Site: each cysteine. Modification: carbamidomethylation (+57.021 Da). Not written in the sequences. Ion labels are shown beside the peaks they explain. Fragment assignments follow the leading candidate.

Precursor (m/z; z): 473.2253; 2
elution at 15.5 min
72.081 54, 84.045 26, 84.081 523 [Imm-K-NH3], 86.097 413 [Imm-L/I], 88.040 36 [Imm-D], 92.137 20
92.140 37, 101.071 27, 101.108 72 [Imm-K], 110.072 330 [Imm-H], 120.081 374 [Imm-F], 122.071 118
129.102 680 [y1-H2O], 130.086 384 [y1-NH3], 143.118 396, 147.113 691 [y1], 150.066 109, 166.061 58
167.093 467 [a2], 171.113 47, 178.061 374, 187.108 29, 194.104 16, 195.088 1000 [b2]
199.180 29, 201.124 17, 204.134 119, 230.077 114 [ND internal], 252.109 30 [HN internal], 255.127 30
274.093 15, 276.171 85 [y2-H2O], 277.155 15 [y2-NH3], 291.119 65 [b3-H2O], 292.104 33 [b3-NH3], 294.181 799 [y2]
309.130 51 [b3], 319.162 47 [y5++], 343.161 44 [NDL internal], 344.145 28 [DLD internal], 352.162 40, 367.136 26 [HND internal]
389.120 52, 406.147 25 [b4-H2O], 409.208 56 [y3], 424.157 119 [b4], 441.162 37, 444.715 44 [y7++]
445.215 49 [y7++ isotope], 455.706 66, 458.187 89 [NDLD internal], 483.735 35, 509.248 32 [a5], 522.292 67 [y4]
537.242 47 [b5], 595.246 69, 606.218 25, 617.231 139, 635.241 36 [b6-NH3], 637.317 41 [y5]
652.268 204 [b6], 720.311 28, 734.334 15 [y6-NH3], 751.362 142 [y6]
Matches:
1. GHNDLDFK 0.99
Modifications: none; Formula: C41H60N12O14; Backbone bonds with an ion: 7 of 7; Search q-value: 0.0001; Stretches of unproven order: none

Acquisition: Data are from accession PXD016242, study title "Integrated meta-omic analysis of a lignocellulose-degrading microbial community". The proteins were cleaved with trypsin. Fragment spectra were generated by HCD and measured on Q Exactive.